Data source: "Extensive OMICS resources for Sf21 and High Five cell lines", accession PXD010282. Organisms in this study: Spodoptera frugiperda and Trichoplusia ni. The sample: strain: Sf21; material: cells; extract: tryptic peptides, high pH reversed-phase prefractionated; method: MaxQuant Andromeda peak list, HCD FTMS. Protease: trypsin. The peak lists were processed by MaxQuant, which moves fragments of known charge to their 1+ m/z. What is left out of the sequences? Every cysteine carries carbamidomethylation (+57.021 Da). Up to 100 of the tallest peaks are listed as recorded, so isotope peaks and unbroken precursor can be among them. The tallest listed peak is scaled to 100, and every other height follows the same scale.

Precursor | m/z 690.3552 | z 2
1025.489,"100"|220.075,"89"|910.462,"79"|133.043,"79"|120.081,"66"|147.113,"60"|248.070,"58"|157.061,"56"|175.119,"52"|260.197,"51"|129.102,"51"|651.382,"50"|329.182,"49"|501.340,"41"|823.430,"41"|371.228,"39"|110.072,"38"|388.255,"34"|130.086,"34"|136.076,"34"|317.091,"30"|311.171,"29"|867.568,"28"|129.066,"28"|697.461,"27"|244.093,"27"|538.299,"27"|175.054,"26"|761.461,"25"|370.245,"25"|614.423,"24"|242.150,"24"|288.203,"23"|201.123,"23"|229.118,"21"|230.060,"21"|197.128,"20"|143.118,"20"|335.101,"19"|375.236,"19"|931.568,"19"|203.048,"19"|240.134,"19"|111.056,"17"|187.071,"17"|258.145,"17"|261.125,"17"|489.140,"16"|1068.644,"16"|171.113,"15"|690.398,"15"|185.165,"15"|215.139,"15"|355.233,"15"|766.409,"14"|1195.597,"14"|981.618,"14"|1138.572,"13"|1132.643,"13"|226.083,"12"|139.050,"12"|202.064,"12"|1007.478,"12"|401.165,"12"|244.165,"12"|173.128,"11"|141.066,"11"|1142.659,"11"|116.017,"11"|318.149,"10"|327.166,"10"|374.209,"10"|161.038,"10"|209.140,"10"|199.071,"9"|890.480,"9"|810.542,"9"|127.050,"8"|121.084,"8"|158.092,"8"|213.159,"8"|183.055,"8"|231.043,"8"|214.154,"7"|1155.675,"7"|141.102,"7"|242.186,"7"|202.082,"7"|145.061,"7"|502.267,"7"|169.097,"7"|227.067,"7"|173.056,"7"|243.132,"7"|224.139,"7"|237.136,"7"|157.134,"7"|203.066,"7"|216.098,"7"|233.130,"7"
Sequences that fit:
- CSSNGLM[Oxidation]LLQLK (confidence 99%)
Mods: oxidation on M7
Molecular formula: C57H102N16O19S2
Calculated mass: 1378.6949 Da
Error: +0.7 ppm
Matched intensity: 38%
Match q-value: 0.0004
Residues the ladder does not order: C1-S2, G5-L6
Ion assignments: y1+ 147.113, y2+ 260.197, y3+ 388.255, y4+ 501.340, y5+ 614.423, y6+ 761.461, y8+ 931.568, y10+ 1132.643, b2+ 248.070, b3+ 335.101, y1-H2O+ 129.102, y1-NH3+ 130.086, y2-H2O+ 242.186, y3-H2O+ 370.245, y3-NH3+ 371.228, y6-CH4SO+ 697.461, y7-CH4SO+ 810.542, y8-CH4SO+ 867.568, y10-CH4SO+ 1068.644, y11-CH4SO+ 1155.675, b2-H2O+ 230.060, b3-H2O+ 317.091, b5-NH3+ 489.140, a1+ 133.043, a2+ 220.075, int GLM[Oxidation] 318.149, int LLQ 355.233, int LM[Oxidation]L 374.209, int M[Oxidation]LLQ 502.267